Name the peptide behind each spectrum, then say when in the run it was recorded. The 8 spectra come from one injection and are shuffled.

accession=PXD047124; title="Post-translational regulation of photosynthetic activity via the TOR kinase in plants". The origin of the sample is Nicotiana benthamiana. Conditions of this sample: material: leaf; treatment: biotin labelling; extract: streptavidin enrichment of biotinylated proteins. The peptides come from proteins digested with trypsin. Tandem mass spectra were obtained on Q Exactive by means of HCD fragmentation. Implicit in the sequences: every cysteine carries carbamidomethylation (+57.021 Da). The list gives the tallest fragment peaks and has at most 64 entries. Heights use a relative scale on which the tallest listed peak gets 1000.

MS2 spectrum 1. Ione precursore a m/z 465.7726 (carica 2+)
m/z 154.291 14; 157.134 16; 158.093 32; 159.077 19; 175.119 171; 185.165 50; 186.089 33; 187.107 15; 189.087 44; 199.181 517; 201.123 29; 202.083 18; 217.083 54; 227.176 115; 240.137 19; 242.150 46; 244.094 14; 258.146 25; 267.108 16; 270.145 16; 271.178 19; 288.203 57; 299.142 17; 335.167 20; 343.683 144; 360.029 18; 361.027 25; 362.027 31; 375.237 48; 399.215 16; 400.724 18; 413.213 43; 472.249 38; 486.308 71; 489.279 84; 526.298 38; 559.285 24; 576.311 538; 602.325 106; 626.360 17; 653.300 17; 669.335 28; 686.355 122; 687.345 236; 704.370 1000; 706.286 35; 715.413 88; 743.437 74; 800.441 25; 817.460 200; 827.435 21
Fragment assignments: 175.119 (y1), 288.203 (y2), 375.237 (y3), 489.279 (y4), 576.311 (y5), 704.370 (y6), 817.460 (y7), 227.176 (b2), 158.093 (y1-NH3), 271.178 (y2-NH3), 472.249 (y4-NH3), 559.285 (y5-NH3), 686.355 (y6-H2O), 687.345 (y6-NH3), 343.683 (y6-H2O^2+), 199.181 (a2), 201.123 (internal SL), 202.083 (internal SN), 242.150 (internal LQ)
Putative peptide: LLQSNSLR
Probability: 99%
Eluted at 15.2 min

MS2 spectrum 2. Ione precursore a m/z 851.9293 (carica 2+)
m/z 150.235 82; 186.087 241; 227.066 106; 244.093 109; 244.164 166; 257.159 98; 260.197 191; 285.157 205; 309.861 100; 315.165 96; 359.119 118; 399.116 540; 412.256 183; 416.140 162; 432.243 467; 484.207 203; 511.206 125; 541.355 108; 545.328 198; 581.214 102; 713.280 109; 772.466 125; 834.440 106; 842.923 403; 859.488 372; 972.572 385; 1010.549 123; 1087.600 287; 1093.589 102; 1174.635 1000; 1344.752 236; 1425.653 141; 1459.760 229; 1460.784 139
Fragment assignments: 260.197 (y2), 432.243 (y4), 545.328 (y5), 772.466 (y7), 859.488 (y8), 972.572 (y9), 1087.600 (y10), 1174.635 (y11), 1344.752 (y13), 1459.760 (y14), 244.093 (b2), 359.119 (b3), 416.140 (b4), 227.066 (b2-NH3), 399.116 (b4-NH3), 713.280 (b7-H2O), 1425.653 (b14-H2O), 842.923 (precursor-H2O^2+), 315.165 (internal LSN)
Putative peptide: QDDGLSDLSNLLGDLK
Probability: 99%
Eluted at 49.7 min

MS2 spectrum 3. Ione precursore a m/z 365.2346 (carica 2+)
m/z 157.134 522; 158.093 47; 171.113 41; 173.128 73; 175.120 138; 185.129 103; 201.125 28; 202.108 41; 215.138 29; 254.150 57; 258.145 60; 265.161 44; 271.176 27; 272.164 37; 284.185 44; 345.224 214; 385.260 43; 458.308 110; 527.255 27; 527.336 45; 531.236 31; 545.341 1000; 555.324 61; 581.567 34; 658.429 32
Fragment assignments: 175.120 (y1), 345.224 (y3), 458.308 (y4), 545.341 (y5), 658.429 (y6), 185.129 (b2), 272.164 (b3), 158.093 (y1-NH3), 271.176 (y2-NH3), 527.336 (y5-H2O), 254.150 (b3-H2O), 157.134 (a2), 171.113 (internal LG), 173.128 (internal LS-CO), 201.125 (internal LS), 258.145 (internal SLG)
Putative peptide: ALSLGIR
Probability: 99%
Eluted at 21.6 min

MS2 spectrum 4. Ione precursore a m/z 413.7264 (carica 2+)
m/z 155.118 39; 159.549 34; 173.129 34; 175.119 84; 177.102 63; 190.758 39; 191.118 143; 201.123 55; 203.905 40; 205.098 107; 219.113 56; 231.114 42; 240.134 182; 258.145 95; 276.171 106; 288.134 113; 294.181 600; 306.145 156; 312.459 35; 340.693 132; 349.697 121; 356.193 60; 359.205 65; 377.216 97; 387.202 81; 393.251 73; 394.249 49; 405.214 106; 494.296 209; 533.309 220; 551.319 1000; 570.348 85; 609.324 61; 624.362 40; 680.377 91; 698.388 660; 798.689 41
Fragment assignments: 294.181 (y2), 393.251 (y3), 494.296 (y4), 551.319 (y5), 698.388 (y6), 349.697 (y6^2+), 276.171 (y2-H2O), 533.309 (y5-H2O), 680.377 (y6-H2O), 340.693 (y6-H2O^2+), 405.214 (precursor-NH3^2+), 173.129 (internal TV-CO), 177.102 (internal FG-CO), 191.118 (internal AF-CO), 201.123 (internal TV), 205.098 (internal FG), 219.113 (internal AF), 240.134 (internal GTV-H2O), 258.145 (internal GTV), 288.134 (internal FGT-H2O), 306.145 (internal FGT)
Putative peptide: GAFGTVFK
Probability: 99%
Eluted at 25.1 min

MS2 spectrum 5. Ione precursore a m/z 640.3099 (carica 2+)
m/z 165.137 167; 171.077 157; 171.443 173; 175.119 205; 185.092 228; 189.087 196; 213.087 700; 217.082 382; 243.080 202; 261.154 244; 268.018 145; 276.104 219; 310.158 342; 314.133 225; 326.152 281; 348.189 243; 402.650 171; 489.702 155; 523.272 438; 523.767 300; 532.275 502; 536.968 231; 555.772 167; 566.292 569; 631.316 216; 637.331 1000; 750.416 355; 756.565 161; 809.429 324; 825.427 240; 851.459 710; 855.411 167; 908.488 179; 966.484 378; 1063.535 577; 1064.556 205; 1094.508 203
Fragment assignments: 261.154 (y3), 348.189 (y4), 566.292 (y6), 637.331 (y7), 750.416 (y8), 851.459 (y9), 966.484 (y10), 1063.535 (y11), 532.275 (y11^2+), 217.082 (b2), 314.133 (b3), 310.158 (y7-H2O^2+), 523.272 (y11-H2O^2+), 523.767 (y11-NH3^2+), 189.087 (a2), 631.316 (precursor-H2O^2+), 185.092 (internal DP-CO), 213.087 (internal DP)
Putative peptide: TDPDTLAAFSGGK
Probability: 99%
Eluted at 24.9 min

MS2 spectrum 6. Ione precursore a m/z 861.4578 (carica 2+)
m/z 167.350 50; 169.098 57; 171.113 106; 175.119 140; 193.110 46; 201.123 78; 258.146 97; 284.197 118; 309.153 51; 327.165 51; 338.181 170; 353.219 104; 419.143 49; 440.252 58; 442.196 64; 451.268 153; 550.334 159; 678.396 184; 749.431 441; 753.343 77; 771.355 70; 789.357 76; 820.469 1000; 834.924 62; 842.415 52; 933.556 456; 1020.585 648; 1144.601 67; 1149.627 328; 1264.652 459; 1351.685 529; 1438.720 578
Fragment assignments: 175.119 (y1), 338.181 (y2), 451.268 (y3), 550.334 (y4), 678.396 (y5), 749.431 (y6), 820.469 (y7), 933.556 (y8), 1020.585 (y9), 1149.627 (y10), 1264.652 (y11), 1351.685 (y12), 1438.720 (y13), 171.113 (b2), 284.197 (b3), 789.357 (b8), 353.219 (b4-H2O), 440.252 (b5-H2O), 771.355 (b8-H2O), 201.123 (internal LS), 258.146 (internal GLS), 419.143 (internal SSDE)
Putative peptide: LGLSSDESIAAQVLYR
Probability: 99%
Eluted at 39.2 min

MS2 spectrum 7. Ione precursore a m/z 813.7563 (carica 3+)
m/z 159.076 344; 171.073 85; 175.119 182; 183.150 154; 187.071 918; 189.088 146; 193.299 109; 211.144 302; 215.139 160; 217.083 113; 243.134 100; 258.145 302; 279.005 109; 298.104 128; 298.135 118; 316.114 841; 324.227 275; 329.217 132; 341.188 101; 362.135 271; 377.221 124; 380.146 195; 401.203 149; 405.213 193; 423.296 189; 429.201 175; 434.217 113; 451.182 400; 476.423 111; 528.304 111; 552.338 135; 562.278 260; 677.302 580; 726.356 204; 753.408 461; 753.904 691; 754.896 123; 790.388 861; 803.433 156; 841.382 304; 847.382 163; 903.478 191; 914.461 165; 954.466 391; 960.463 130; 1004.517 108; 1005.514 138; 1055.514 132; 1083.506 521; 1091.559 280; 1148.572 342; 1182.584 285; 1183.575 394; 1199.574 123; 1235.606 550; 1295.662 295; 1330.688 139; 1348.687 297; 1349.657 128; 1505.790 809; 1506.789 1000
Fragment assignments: 175.119 (y1), 434.217 (y3), 562.278 (y4), 677.302 (y5), 790.388 (y6), 903.478 (y7), 1004.517 (y8), 1148.572 (y10), 1235.606 (y11), 217.083 (b2), 380.146 (b3), 451.182 (b4), 1091.559 (b10), 1348.687 (b13), 362.135 (b3-H2O), 847.382 (b8-H2O), 960.463 (b9-H2O), 1330.688 (b13-H2O), 189.088 (a2), 258.145 (internal LSG)
Putative peptide: DTYALETAILLSGSTILDQCVR
Probability: 99%
Probably co-isolated: GEELFTGVVPILVELDGDVNGHK [z=3] - 187.071 (b2), 316.114 (b3), 429.201 (b4), 726.356 (y7), 841.382 (y8), 954.466 (y9), 1083.506 (y10), 1295.662 (y12), 1505.790 (y14)
Eluted at 57.5 min

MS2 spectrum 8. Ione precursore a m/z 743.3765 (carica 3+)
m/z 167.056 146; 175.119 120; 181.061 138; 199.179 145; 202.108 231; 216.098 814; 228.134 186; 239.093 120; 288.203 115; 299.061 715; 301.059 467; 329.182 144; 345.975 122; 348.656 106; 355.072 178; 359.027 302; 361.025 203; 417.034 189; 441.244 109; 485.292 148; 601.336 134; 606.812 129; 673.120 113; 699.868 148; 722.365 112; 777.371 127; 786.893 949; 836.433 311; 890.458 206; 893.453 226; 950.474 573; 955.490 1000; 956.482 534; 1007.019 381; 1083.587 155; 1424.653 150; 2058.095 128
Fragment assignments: 175.119 (y1), 288.203 (y2), 601.336 (y5), 955.490 (y8), 1083.587 (y9), 606.812 (y10^2+), 699.868 (y12^2+), 786.893 (y14^2+), 836.433 (y15^2+), 893.453 (y16^2+), 950.474 (y17^2+), 1007.019 (y18^2+), 216.098 (b2), 329.182 (b3), 228.134 (internal LN), 441.244 (internal LNNV)
Putative peptide: SQLNNVSSSVEKPQESPELR
Probability: 99%
Eluted at 21.8 min